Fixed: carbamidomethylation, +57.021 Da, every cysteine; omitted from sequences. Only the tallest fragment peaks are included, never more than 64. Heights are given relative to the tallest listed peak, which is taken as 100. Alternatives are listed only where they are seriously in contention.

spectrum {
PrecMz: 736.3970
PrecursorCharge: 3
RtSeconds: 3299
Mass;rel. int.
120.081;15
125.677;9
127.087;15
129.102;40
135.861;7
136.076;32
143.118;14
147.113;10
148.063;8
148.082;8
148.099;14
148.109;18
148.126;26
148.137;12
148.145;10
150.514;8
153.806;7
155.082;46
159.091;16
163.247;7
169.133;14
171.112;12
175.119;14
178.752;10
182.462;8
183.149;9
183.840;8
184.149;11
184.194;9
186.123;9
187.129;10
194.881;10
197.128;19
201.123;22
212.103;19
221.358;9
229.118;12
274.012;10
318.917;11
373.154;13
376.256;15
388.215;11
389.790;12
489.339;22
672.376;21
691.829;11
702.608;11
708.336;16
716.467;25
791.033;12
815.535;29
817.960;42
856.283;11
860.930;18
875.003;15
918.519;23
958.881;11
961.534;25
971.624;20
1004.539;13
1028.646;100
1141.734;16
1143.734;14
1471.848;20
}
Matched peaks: y(1) +K 147.11, y(3) +TK 376.26, y(4) +I 489.34, y(6) +NI 716.47, y(7) +V 815.54, y(9) +GV 971.62, y(10) +G 1028.65, y(11) +L 1141.73, y(15) 1471.85, y(16) 2+ +Y 817.96, y(19) 2+ +SSL 961.53, b(2) +GP 155.08, b(4) +MS 373.15, y(1)-H2O 129.10, a(2) 127.09, internal-LG-CO 143.12, internal-LG 171.11, internal-SL 201.12, Imm-Y 136.08
Assignment: GPMSSLYGSDALGGVVNIITKK (confident, 99%)
Monoisotopic mass: 2206.1668 Da
Bond coverage: 13 of 21
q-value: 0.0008
Protein match: Colicin I receptor (cirA, P17315)
Protein's organism: Escherichia coli
Residues the ladder does not order: G1-P2, S5-L6, G8-A11, G14-V15, N17-I18, T20-K21

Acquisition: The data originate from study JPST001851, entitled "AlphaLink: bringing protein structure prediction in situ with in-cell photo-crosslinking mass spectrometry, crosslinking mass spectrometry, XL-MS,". The sample originates from Escherichia coli. Conditions of this sample: run type: fraction series; strain: K12; material: cells; treatment: photo-leucine labelling and in-cell UV crosslinking; dose: 0.75 mM photo-leucine; time: 22 h growth; medium: M9 minimal medium with 0.2% glucose; extract: membrane fraction, crosslinked peptides enriched by SCX and SEC; fraction: SCX20_SEC6. Enzyme used for proteolysis: trypsin. The measurements were made on Orbitrap Fusion Lumos.